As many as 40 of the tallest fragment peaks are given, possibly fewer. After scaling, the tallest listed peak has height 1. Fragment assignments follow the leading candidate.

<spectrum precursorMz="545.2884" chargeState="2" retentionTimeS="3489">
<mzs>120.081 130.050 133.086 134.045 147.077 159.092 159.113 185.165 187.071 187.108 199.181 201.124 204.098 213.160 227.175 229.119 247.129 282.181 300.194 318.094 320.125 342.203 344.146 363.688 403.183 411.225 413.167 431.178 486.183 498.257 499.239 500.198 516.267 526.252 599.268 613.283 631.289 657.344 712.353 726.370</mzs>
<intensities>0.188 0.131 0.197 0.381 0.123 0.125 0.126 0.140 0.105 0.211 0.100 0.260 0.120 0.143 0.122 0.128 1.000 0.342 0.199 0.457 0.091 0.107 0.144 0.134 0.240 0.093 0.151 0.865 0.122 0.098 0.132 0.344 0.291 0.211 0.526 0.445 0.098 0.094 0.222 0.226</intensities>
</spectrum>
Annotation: 134.045 y1, 201.124 b2, 229.119 y2-H2O, 247.129 y2, 282.181 int. LSV-H2O, 300.194 int. LSV, 318.094 int. SDD, 342.203 int. DIL, 344.146 int. DDI, 403.183 a4, 413.167 b4-H2O, 431.178 b4, 526.252 b5-H2O, 657.344 b6, 726.370 b7-H2O
Interpretation: ISDDILSVLD - 0.99
PTMs: none
Elemental formula: C47H80N10O19
Theoretical neutral mass: 1088.5601 Da
Explained intensity: 52%
Bonds covered: 5 of 9
Precursor neutral mass: 1088.562 Da
Termini: one end was not made by the enzyme
Stretches of unproven order: I1-S2, S7-V8

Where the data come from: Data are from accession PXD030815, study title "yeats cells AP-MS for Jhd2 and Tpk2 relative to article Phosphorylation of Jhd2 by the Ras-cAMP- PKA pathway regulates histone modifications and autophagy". Biological source: Saccharomyces cerevisiae. Recorded for this sample: material: affinity-purified protein complexes from cell lysate; medium: YPD rich medium; time: grown to OD600 1.0; extract: anti-FLAG or IgG bead affinity purification, on-bead trypsin digest. The protease here was trypsin. Setup: Q Exactive HF, HCD.